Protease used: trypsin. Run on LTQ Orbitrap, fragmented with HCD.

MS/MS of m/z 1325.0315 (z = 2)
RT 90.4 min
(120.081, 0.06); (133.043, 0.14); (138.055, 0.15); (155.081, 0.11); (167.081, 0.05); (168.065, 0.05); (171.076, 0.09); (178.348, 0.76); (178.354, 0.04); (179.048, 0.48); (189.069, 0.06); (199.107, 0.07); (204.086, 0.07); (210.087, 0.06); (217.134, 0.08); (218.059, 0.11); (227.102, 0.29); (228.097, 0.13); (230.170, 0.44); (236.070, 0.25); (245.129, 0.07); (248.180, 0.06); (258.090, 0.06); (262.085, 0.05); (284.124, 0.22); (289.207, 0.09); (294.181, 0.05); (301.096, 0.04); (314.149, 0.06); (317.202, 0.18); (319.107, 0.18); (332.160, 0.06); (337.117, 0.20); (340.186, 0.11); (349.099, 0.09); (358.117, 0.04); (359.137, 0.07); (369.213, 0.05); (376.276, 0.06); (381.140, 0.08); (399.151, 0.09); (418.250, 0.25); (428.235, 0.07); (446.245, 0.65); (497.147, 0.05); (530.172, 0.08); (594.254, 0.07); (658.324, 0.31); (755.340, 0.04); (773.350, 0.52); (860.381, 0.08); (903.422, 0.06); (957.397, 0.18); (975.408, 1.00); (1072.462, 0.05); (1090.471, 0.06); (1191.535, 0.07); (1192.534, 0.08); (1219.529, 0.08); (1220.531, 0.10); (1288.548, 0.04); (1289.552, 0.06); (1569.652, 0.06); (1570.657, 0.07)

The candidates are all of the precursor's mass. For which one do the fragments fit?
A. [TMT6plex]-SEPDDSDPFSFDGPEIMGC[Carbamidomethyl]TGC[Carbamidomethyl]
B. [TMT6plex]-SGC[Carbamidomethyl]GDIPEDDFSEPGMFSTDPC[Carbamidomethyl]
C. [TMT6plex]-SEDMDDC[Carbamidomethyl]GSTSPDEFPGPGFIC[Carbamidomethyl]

A.

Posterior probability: 0.99
Interpreted peaks:
- 120.081: immonium F
- 133.043: immonium C(cam)
- 155.081: int(GP)
- 179.048: y1+
- 189.069: int(MG)
- 199.107: int(EP-CO)
- 217.134: int(PF-CO)
- 218.059: y2-H2O+
- 227.102: int(EP)
- 230.170: cleaved tag
- 236.070: y2+
- 245.129: int(PF)
- 262.085: int(C[Carbamidomethyl]T)
- 284.124: int(GPE)
- 289.207: a1+
- 314.149: int(PFS-H2O)
- 317.202: b1+
- 319.107: y3-H2O+
- 332.160: int(PFS)
- 337.117: y3+
- 340.186: int(PEI)
- 349.099: int(MGC[Carbamidomethyl])
- 399.151: int(DGPE)
- 418.250: a2+
- 428.235: b2-H2O+
- 446.245: b2+
- 497.147: y4+
- 530.172: int(PDDSD)
- 594.254: int(PFSFD)
- 658.324: b4+
- 755.340: b5-H2O+
- 773.350: b5+
- 860.381: b6+
- 957.397: b7-H2O+
- 975.408: b7+
- 1072.462: b8+
- 1191.535: a9+
- 1192.534: a9+ iso1
- 1219.529: b9+
- 1220.531: b9+ iso1
- 1288.548: b10-H2O+
- 1289.552: b10-H2O+ iso1